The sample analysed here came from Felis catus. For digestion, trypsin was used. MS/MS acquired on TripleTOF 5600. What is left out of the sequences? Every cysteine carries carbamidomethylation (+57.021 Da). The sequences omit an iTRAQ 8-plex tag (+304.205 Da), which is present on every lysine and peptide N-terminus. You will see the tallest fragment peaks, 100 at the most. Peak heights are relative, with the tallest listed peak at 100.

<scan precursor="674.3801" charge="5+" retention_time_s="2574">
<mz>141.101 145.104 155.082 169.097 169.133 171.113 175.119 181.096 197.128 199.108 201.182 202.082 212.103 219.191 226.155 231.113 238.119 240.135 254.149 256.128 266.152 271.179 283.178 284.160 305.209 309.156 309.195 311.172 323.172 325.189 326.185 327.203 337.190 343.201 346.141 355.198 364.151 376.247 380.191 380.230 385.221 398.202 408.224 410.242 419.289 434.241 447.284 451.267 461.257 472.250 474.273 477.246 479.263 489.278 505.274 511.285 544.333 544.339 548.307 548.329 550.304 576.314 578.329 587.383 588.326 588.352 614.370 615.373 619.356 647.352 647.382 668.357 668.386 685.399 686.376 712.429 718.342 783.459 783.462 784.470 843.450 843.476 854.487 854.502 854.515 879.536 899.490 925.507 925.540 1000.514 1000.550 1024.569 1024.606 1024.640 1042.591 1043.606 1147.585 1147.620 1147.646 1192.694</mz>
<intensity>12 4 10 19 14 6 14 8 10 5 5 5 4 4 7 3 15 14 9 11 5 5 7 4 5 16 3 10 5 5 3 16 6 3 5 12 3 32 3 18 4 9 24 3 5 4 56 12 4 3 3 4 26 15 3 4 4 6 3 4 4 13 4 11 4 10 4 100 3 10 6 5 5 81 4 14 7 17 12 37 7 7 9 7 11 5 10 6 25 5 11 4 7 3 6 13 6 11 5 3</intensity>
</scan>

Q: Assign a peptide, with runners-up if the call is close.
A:
#1 AAPAPAAAVPAPGPGVAPVPTGVFTDVPVSNIR [0.99]

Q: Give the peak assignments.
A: int AP-CO 141.101 | int PG 155.082 | int AP 169.097 | int VP-CO 169.133 | int AV 171.113 | y1 175.119 | int PT-H2O 181.096 | int VP 197.128 | int PT 199.108 | int SN 202.082 | int GPG 212.103 | int PTG-H2O 238.119 | int APA 240.135 | int PGV 254.149 | int PTG 256.128 | y2-NH3 271.179 | int PVS 284.160 | int PGPG 309.156 | int APAA 311.172 | int PAPG 323.172 | int PGVA 325.189 | y6^2 343.201 | int FTD-H2O 346.141 | int VPTG 355.198 | int FTD 364.151 | b1 376.247 | y3-NH3 385.221 | int PVSN 398.202 | int PAPAA 408.224 | int PAAAV 410.242 | a2 419.289 | b2 447.284 | y4-NH3 472.250 | int PAPGPG 477.246 | int PAPAAA 479.263 | y4 489.278 | int PVSNI 511.285 | b3 544.339 | a4 587.383 | y5 588.352 | b4 615.373 | y6 685.399 | b5 712.429 | b6 783.462 | y7 784.470 | b7 854.502 | y8 899.490 | y18-H2O^2 925.507 | b8 925.540 | y9 1000.550 | b9 1024.606 | y10 1147.620 | b11 1192.694

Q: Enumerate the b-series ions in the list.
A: b1, b2, b3, b4, b5, b6, b7, b8, b9 and b11.

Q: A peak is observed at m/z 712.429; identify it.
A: The ion b5 gives the peak at m/z 712.429; it corresponds to the first 5 residues (AAPAP), charge 1+.

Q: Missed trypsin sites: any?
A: Missed sites: 0.